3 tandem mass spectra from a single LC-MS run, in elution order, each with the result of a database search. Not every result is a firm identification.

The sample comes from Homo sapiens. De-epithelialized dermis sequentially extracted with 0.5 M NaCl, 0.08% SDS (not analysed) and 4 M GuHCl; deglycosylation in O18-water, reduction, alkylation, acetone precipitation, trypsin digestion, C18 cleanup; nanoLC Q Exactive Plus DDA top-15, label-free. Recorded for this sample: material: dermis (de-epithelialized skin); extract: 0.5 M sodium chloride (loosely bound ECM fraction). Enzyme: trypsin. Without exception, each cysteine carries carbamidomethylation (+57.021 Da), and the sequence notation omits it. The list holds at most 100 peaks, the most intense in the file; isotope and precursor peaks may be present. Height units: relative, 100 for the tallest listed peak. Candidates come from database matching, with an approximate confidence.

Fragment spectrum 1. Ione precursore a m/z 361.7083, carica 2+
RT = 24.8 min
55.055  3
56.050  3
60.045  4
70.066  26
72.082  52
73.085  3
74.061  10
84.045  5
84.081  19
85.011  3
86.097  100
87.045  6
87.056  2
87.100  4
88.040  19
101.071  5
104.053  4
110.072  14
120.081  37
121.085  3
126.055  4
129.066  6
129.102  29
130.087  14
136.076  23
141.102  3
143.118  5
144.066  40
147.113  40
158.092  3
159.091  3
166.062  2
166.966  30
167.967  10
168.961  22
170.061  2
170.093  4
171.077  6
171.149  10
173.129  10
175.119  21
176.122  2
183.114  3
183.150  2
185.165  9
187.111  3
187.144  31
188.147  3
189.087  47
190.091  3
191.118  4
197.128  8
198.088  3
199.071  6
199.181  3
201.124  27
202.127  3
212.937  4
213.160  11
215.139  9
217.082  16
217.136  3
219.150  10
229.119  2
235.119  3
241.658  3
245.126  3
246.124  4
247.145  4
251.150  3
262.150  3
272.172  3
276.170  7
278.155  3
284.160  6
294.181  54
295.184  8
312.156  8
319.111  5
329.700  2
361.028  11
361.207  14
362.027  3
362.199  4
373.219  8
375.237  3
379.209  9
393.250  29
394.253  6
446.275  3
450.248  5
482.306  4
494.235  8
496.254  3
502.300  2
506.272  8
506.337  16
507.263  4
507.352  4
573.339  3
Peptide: TSTSKAK
Confidence: weak
Fragment annotation: {"60.045": "Imm-S", "74.061": "a1+", "84.081": "Imm-K-NH3", "129.102": "y1-H2O+", "130.087": "y1-NH3+", "147.113": "y1+", "171.077": "b2-H2O+", "189.087": "b2+", "190.091": "b2+ M+1", "201.124": "y2-NH3+", "202.127": "y2-NH3+ M+1"}

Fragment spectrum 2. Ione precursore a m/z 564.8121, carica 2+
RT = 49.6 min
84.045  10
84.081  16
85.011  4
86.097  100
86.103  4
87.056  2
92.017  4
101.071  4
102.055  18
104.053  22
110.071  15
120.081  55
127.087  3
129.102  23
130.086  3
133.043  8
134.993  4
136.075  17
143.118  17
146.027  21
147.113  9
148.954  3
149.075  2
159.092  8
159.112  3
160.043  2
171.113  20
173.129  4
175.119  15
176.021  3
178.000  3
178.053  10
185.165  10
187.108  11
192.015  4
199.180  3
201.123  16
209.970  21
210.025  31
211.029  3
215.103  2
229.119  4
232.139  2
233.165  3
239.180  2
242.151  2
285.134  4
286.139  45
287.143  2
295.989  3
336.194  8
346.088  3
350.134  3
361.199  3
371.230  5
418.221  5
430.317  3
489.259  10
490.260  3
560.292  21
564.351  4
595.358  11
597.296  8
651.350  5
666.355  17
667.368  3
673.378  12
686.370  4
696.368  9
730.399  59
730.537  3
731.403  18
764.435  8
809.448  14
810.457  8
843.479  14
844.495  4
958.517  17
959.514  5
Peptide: VADIGLAAWGR
Confidence: very strong
Molecular formula: C51H81N15O14
Bonds covered: 9 of 10
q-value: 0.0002
Fragment annotation: {"86.097": "Imm-L/I", "143.118": "a2+", "159.092": "Imm-W", "171.113": "b2+", "175.119": "y1+", "201.123": "int DI-CO", "229.119": "int DI", "232.139": "y2+", "242.151": "int GLA", "286.139": "b3+", "287.143": "b3+ M+1", "418.221": "y3+", "489.259": "y4+", "490.260": "y4+ M+1", "560.292": "y5+", "673.378": "y6+", "730.399": "y7+", "731.403": "y7+ M+1", "843.479": "y8+", "958.517": "y9+", "959.514": "y9+ M+1"}

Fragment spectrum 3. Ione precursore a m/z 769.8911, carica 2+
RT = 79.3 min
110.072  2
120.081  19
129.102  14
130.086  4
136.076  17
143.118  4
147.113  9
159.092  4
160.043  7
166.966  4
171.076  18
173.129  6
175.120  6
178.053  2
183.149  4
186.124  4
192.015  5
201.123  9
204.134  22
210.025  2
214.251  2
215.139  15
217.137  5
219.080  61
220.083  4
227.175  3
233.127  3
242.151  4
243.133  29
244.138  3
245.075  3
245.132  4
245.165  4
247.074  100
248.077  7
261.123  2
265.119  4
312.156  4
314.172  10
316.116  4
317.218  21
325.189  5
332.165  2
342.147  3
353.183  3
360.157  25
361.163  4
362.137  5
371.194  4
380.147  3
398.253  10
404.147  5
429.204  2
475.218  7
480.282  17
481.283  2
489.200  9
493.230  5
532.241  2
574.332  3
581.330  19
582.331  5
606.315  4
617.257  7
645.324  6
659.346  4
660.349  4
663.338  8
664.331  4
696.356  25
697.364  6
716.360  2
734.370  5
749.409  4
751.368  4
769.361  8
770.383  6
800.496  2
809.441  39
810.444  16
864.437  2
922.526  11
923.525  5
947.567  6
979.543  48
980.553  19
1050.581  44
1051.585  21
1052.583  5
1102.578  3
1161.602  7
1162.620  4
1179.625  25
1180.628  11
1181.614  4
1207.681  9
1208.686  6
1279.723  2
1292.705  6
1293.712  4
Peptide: DMLEAGILDTYLGK
Confidence: very strong
Molecular formula: C68H111N15O23S
Bonds covered: 12 of 13
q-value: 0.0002
Fragment annotation: {"129.102": "y1-H2O+", "130.086": "y1-NH3+", "136.076": "Imm-Y", "147.113": "y1+", "186.124": "y2-H2O+", "204.134": "y2+", "215.139": "int LE-CO", "217.137": "int ML-CO", "219.080": "a2+", "220.083": "a2+ M+1", "227.175": "int IL", "242.151": "int AGI", "243.133": "int LE", "244.138": "int LE M+1", "245.132": "int ML", "247.074": "b2+", "248.077": "b2+ M+1", "265.119": "int TY", "314.172": "int LEA", "317.218": "y3+", "332.165": "a3+", "342.147": "b3-H2O+", "360.157": "b3+", "361.163": "b3+ M+1", "362.137": "int DTY-H2O", "371.194": "int LEAG", "380.147": "int DTY", "480.282": "y4+", "481.283": "y4+ M+1", "489.200": "b4+", "493.230": "int LDTY", "581.330": "y5+", "582.331": "y5+ M+1", "617.257": "b6+", "696.356": "y6+", "697.364": "y6+ M+1", "809.441": "y7+", "810.444": "y7+ M+1", "922.526": "y8+", "923.525": "y8+ M+1", "979.543": "y9+", "980.553": "y9+ M+1", "1050.581": "y10+", "1051.585": "y10+ M+1", "1052.583": "y10+ M+2", "1161.602": "y11-H2O+", "1179.625": "y11+", "1180.628": "y11+ M+1", "1292.705": "y12+", "1293.712": "y12+ M+1"}
Likely co-fragmented peptide: SLMPYFLLTQAVR, charge 2, m/z 769.92; its peaks: y1+ 175.120, b2+ 201.123, y5+ 574.332, y7+ 800.496, y8+ 947.567, y10+ 1207.681